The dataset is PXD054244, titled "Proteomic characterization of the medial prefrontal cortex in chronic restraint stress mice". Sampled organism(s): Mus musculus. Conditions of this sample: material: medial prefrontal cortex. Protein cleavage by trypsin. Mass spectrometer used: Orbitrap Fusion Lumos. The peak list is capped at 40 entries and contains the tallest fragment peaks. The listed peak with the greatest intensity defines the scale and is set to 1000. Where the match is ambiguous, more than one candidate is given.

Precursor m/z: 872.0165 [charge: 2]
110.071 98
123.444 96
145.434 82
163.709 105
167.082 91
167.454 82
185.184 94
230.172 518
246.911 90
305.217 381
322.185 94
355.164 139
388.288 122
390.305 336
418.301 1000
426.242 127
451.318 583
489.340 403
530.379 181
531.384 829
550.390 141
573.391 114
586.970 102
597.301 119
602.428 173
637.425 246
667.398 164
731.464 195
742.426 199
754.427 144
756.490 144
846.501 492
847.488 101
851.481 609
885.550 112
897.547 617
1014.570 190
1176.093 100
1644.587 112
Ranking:
- [+304.2071]-IAIEDPYSVK[+304.2071] | 0.99
Theoretical neutral mass: 1742.0111 Da
Mass error: +4.2 ppm
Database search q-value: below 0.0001
Order taken from the database: P6-Y7
Ion assignments: intact tag (305.217); a1 (390.305); b1 (418.301); y1 (451.318); b2 (489.340); y2 (550.390); b3 (602.428); y3 (637.425); b4 (731.464); b5 (846.501); y5 (897.547)